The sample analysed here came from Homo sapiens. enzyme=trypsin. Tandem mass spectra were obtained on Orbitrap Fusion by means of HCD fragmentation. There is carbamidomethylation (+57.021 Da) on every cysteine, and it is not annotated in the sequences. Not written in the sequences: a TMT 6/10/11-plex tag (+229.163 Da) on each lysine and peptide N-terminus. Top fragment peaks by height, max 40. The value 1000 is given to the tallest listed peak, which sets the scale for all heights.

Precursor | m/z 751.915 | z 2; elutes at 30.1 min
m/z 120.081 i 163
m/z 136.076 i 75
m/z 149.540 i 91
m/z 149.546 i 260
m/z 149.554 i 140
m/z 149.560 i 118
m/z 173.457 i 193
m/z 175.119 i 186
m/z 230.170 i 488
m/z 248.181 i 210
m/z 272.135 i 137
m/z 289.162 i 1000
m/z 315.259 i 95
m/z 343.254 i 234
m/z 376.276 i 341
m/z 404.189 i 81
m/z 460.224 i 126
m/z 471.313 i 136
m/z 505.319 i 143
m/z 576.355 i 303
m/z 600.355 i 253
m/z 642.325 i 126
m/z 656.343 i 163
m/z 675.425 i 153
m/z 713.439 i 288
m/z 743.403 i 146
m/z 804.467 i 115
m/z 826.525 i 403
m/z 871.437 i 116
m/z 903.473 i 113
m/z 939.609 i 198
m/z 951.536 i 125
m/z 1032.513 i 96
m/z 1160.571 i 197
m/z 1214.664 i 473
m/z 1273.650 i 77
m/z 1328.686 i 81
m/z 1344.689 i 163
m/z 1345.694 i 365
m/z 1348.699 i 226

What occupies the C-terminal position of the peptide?
It is arginine (R).

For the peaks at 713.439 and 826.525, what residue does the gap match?
The gap amounts to 113.086; the matching residue is leucine or isoleucine (L/I) at residue mass 113.084.

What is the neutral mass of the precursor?
By the relation M = (m/z − 1.00728) × 2, M is 1501.815 Da.

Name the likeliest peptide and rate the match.
1. LQELLLCN(deam)NR: very high, 99%

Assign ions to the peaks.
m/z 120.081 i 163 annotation none
m/z 136.076 i 75 annotation none
m/z 149.540 i 91 annotation none
m/z 149.546 i 260 annotation none
m/z 149.554 i 140 annotation none
m/z 149.560 i 118 annotation none
m/z 173.457 i 193 annotation none
m/z 175.119 i 186 annotation y1
m/z 230.170 i 488 annotation intact tag
m/z 248.181 i 210 annotation none
m/z 272.135 i 137 annotation y2-NH3
m/z 289.162 i 1000 annotation y2
m/z 315.259 i 95 annotation a1
m/z 343.254 i 234 annotation b1
m/z 376.276 i 341 annotation none
m/z 404.189 i 81 annotation y3
m/z 460.224 i 126 annotation none
m/z 471.313 i 136 annotation b2
m/z 505.319 i 143 annotation none
m/z 576.355 i 303 annotation none
m/z 600.355 i 253 annotation b3
m/z 642.325 i 126 annotation none
m/z 656.343 i 163 annotation none
m/z 675.425 i 153 annotation none
m/z 713.439 i 288 annotation b4
m/z 743.403 i 146 annotation precursor-NH3(2+)
m/z 804.467 i 115 annotation none
m/z 826.525 i 403 annotation b5
m/z 871.437 i 116 annotation none
m/z 903.473 i 113 annotation y7
m/z 939.609 i 198 annotation b6
m/z 951.536 i 125 annotation none
m/z 1032.513 i 96 annotation y8
m/z 1160.571 i 197 annotation y9
m/z 1214.664 i 473 annotation b8
m/z 1273.650 i 77 annotation none
m/z 1328.686 i 81 annotation none
m/z 1344.689 i 163 annotation none
m/z 1345.694 i 365 annotation none
m/z 1348.699 i 226 annotation none

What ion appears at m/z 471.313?
Ion: b2. m/z: 471.313. Corresponds to the first 2 residues (LQ), charge 1+.

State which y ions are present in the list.
y1, y2, y3, y7, y8 and y9.

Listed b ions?
b1, b2, b3, b4, b5, b6 and b8.

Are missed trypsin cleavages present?
Zero missed sites.